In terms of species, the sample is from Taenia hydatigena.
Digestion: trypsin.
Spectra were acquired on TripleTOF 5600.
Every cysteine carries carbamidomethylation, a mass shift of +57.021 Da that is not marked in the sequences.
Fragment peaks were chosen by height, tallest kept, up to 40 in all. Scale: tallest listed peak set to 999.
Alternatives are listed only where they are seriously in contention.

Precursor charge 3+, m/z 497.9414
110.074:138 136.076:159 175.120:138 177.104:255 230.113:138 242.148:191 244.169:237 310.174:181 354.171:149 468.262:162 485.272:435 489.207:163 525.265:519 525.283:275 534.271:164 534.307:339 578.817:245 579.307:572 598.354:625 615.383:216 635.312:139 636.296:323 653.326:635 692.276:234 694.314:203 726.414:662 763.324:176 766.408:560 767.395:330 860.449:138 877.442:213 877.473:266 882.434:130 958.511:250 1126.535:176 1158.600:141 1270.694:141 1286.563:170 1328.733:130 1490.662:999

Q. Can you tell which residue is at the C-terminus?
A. K, lysine.

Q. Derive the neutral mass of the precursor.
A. Neutral mass: 1490.802 Da; formula: (m/z − 1.00728) × 3.

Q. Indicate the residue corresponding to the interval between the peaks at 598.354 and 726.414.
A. A residue mass of 128.059, that of glutamine (Q), matches the observed gap of 128.060.

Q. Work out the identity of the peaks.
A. 310.174 -> y(2)+ +YK, 525.265 -> y(4)+ +SQ, 653.326 -> y(5)+ +Q, 766.408 -> y(6)+ +L, 485.272 -> b(4)+, 598.354 -> b(5)+ +L, 726.414 -> b(6)+ +Q, 635.312 -> y(5)-H2O+, 636.296 -> y(5)-NH3+, 877.442 -> y(7)-NH3+, 242.148 -> int LQ, 136.076 -> immonium Y

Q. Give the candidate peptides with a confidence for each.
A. {"KNELLQLQSQYK": "firm, 99%"}

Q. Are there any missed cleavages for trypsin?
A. Uncut after K1; total 1.

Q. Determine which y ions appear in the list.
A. y2, y4, y5 and y6.

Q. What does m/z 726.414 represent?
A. Assignment for m/z 726.414: b(6)+, i.e. the first 6 residues (KNELLQ), charge 1+.